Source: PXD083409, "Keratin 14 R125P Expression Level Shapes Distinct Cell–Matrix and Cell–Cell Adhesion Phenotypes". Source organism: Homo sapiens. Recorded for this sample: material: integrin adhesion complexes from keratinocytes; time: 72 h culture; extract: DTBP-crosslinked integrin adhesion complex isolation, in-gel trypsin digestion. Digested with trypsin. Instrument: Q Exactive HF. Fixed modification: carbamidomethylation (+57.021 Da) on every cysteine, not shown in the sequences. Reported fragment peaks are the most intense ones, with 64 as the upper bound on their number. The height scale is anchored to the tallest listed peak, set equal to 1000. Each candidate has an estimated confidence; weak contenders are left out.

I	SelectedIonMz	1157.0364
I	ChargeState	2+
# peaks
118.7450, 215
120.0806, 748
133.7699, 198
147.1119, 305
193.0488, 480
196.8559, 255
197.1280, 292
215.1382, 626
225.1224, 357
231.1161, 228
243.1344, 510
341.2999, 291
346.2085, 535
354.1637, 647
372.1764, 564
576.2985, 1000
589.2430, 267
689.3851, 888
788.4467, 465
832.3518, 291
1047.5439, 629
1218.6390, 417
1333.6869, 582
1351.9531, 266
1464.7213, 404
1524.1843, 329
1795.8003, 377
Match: ELEFDTNMDAVQ[+0.9840]MVITEAQK - 30%
Measured neutral mass: 2312.058 Da
Fragment annotation: 120.0806 imm F | 147.1119 y(1) | 215.1382 a(2) | 225.1224 b(2)-H2O | 231.1161 internal-MV | 243.1344 b(2) | 346.2085 y(3) | 354.1637 b(3)-H2O | 372.1764 b(3) | 576.2985 y(5) | 689.3851 y(6) | 788.4467 y(7) | 1218.6390 y(11) | 1333.6869 y(12) | 1464.7213 y(13)